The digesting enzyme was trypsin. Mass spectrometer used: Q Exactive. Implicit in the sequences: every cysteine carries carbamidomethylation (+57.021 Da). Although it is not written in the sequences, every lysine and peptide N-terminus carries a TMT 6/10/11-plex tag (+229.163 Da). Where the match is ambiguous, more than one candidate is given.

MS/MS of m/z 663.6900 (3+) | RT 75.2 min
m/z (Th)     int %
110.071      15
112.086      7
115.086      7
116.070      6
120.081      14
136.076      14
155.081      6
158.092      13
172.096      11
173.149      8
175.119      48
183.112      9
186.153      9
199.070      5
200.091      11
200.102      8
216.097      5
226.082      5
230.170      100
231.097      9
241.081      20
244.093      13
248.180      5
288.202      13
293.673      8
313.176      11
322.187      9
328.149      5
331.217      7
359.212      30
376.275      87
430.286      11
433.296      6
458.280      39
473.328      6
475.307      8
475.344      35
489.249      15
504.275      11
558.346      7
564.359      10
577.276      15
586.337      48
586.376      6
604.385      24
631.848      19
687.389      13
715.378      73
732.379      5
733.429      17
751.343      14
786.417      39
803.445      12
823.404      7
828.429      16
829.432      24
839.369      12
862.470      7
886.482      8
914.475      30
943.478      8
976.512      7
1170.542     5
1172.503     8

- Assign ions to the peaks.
  376.275  y1 +K
475.344  y2 +V
604.385  y3 +E
733.429  y4 +E
862.470  y5 +E
976.512  y6 +N
359.212  b1 +E
458.280  b2 +V
586.337  b3 +Q
715.378  b4 +E
786.417  b5 +A
914.475  b6 +Q
586.376  y3-H2O
331.217  a1
430.286  a2
558.346  a3
687.389  a4
886.482  a6
200.102  internal AQ
216.097  internal NE-CO
226.082  internal NE-H2O
244.093  internal NE
230.170  tag ion

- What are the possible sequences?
  EVQEAQVNEEEVK - secure, 99%

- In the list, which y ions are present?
  y1, y2, y3, y4, y5 and y6.

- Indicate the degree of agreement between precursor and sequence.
  By calculation the m/z is 663.6895, which means an error of +0.7 ppm.

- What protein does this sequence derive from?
  Ras association domain-containing protein 8 (RASSF8, Q8NHQ8), residues 280 to 292.

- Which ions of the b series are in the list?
  b1, b2, b3, b4, b5 and b6.